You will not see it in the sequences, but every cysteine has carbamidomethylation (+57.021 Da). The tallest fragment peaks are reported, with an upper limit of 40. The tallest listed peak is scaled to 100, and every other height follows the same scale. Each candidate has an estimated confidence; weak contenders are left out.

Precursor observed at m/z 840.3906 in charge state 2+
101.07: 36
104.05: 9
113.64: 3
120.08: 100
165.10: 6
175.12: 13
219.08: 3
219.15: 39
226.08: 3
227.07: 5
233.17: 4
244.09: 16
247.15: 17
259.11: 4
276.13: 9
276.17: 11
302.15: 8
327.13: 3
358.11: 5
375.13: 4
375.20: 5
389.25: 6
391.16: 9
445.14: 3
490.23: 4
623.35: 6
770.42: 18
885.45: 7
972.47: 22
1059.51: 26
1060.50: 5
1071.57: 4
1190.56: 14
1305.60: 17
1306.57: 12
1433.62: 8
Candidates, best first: {"VFQDMSSDFSFITR": "almost certain, 99%"}
Formula: C75H110N18O24S
Calculated mass: 1678.7661 Da
Share of listed intensity explained: 86%
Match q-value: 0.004
Observed mass: 1678.767 Da
Residues the ladder does not order: V1-F2, S10-F11
Peak labels: 101.07 = immonium Q, 104.05 = immonium M, 120.08 = immonium F, 175.12 = y1, 219.08 = int(MS), 219.15 = a2, 244.09 = int(QD), 247.15 = b2, 276.13 = int(FQ), 276.17 = y2, 375.13 = int(QDM), 375.20 = b3, 389.25 = y3, 391.16 = int(FQD), 490.23 = b4, 623.35 = y5, 770.42 = y6, 885.45 = y7, 972.47 = y8, 1059.51 = y9, 1190.56 = y10, 1305.60 = y11, 1433.62 = y12

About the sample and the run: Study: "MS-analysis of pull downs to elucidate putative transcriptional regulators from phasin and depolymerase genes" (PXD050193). The sample analysed here came from Cupriavidus necator H16. Sample details: strain: Re2058/pCB113 (derived from H16); material: promoter pull-down eluate from crude protein extract; medium: mineral salts medium with canola oil and urea; treatment: promoter DNA pull-down. The proteins had been digested by trypsin. The data come from Q Exactive HF. Multiply charged fragments may be listed at their singly charged m/z, since the data were charge-deconvoluted.